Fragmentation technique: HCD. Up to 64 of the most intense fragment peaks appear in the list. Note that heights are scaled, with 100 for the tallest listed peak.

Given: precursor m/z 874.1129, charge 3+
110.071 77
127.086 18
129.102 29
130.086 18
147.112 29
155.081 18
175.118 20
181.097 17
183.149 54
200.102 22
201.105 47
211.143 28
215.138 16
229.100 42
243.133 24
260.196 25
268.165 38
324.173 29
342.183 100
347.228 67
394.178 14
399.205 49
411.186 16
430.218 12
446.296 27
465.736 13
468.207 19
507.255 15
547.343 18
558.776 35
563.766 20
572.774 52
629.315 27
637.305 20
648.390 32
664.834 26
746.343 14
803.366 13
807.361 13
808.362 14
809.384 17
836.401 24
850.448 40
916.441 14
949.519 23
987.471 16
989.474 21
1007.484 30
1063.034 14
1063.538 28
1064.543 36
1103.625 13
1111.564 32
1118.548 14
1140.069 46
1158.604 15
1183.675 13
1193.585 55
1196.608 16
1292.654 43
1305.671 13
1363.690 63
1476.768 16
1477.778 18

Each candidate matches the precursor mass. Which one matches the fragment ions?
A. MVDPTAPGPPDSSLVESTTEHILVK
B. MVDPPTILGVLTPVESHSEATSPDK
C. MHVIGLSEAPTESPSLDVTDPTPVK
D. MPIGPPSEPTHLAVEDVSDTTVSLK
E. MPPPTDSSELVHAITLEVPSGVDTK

Final answer: D, MPIGPPSEPTHLAVEDVSDTTVSLK. Matched b and y ions per candidate: 1 for A, 1 for B, 1 for C, 26 for D and 3 for E.

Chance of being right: 0.99
Peak assignments:
imm H: 110.071
internal GP-CO: 127.086
y(1)-H2O: 129.102
y(1)-NH3: 130.086
y(1): 147.112
internal GP: 155.081
internal PI-CO: 183.149
a(2): 201.105
internal PI: 211.143
y(4)-NH3^2: 215.138
b(2): 229.100
y(2): 260.196
internal PIG: 268.165
b(3)-H2O: 324.173
b(3): 342.183
y(3): 347.228
b(4): 399.205
internal PPSE: 411.186
y(4): 446.296
y(5): 547.343
b(11)-H2O^2: 563.766
b(11)^2: 572.774
b(12)^2: 629.315
y(6): 648.390
b(13)^2: 664.834
b(8): 809.384
b(16)^2: 836.401
y(8): 850.448
y(9): 949.519
b(10)-H2O: 989.474
b(10): 1007.484
y(20)^2: 1063.034
y(20)^2 M+1: 1063.538
y(10): 1064.543
y(21)^2: 1111.564
y(22)^2: 1140.069
y(11): 1193.585
y(23)^2: 1196.608
y(12): 1292.654
y(13): 1363.690
y(14): 1476.768
y(14) M+1: 1477.778